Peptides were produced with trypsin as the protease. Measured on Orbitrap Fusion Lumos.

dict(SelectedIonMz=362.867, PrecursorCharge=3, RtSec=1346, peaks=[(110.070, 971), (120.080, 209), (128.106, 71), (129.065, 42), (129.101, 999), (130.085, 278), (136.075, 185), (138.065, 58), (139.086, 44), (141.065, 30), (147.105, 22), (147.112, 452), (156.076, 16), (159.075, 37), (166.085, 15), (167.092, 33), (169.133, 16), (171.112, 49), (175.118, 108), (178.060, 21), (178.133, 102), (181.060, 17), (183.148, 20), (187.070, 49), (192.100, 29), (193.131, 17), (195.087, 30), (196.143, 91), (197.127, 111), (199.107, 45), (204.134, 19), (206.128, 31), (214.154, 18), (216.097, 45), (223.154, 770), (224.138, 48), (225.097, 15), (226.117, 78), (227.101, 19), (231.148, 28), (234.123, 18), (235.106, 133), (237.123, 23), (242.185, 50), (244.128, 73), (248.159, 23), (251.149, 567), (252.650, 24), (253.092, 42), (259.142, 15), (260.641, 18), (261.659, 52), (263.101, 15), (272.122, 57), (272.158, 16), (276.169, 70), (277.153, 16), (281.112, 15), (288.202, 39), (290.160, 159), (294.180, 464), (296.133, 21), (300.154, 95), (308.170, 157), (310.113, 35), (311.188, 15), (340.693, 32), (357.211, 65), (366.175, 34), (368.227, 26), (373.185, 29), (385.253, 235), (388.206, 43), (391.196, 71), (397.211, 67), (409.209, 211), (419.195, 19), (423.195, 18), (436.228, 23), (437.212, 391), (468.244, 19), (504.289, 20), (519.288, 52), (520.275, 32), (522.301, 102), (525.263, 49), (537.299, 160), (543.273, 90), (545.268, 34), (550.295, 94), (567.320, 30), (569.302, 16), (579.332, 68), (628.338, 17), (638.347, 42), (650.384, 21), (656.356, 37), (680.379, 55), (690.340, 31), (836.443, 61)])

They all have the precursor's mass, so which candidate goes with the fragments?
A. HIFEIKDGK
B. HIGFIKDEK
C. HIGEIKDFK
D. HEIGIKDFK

Best fit: C
Number of matched b and y ions: 4 for A, 4 for B, 11 for C and 8 for D.

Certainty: firm, 99%
Peak annotations:
ion	m/z
immonium H	110.070
immonium F	120.080
y1-H2O+	129.101
y1-NH3+	130.085
y1+	147.112
int GE-CO	159.075
int IG	171.112
int GE	187.070
a2+	223.154
int DF-CO	235.106
int IK	242.185
int KD	244.128
b2+	251.149
y4-NH3++	260.641
int DF	263.101
y2-H2O+	276.169
y2-NH3+	277.153
b3-H2O+	290.160
y2+	294.180
int IGE	300.154
b3+	308.170
int IKD	357.211
b7-H2O++	388.206
y3-H2O+	391.196
b7++	397.211
y3+	409.209
b4+	437.212
y4-H2O+	519.288
y4-NH3+	520.275
a5+	522.301
y4+	537.299
b5+	550.295
y5+	650.384
y7+	836.443